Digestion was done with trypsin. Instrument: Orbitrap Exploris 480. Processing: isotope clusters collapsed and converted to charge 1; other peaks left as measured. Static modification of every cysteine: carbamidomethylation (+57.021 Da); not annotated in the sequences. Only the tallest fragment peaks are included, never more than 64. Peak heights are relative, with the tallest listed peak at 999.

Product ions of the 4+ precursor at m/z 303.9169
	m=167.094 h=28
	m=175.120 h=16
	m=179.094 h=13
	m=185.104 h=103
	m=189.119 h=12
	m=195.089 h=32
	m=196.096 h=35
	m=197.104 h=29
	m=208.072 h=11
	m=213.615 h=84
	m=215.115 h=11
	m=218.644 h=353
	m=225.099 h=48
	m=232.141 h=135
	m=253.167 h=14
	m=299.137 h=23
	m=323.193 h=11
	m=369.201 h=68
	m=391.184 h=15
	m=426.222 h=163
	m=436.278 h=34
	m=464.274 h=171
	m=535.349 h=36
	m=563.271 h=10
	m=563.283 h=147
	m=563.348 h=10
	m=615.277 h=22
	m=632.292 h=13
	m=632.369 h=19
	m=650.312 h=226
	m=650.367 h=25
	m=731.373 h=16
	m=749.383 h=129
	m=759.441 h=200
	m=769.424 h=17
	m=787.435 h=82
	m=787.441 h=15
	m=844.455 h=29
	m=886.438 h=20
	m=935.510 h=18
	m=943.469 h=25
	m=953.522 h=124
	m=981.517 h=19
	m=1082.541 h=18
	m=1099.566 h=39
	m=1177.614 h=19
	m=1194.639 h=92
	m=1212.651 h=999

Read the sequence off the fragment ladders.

Precursor (4+) at m/z 303.9169: neutral mass 1211.638 Da.

The y-ion series, read from the C-terminus, with a start of 19.018 (water plus a proton):
y1 175.120: +156.102 = R
y2 232.141: +57.021 = G
y3 369.201: +137.060 = H
y4 426.222: +57.021 = G
y5 563.283: +137.061 = H
y6 650.312: +87.029 = S
y7 749.383: +99.071 = V
y8 886.438: +137.055 = H
y9 943.469: +57.031 = G
y10 1099.566: +156.097 = R
Step from the last y ion to MH+: 113.08 = L/I

From a start of one proton (1.007), the b ions read from the N-terminal end:
b? 464.274: +463.267 = a gap of unknown composition
b? 563.348: +99.074 = V
b? 787.435: +224.087 = tentatively H + S, order unknown
b? 844.455: +57.020 = G
b? 981.517: +137.062 = H
Subtracting water and the last b ion from MH+: 213.12 = tentatively G + R, or N + V, order unknown

The peptide in the match is LRGHVSHGHGR, at 1211.638 Da by calculation. Caveat: nothing in these steps tells L from I.

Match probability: 0.99
Fragment ions: internal-GH-CO at 167.09; y1 at 175.12; y3^2 at 185.10; internal-GH at 195.09; internal-SH-CO at 197.10; y4^2 at 213.62; y2-NH3 at 215.12; internal-SH at 225.10; y2 at 232.14; b2-NH3 at 253.17; y3 at 369.20; y4 at 426.22; a4 at 436.28; b4 at 464.27; a5 at 535.35; y5 at 563.28; b5 at 563.35; b6-H2O at 632.37; y6 at 650.31; y7-H2O at 731.37; y7 at 749.38; a7 at 759.44; b7-H2O at 769.42; b7 at 787.44; b8 at 844.46; y8 at 886.44; y9 at 943.47; a9 at 953.52; b9 at 981.52; y10-NH3 at 1082.54; y10 at 1099.57; p at 1212.65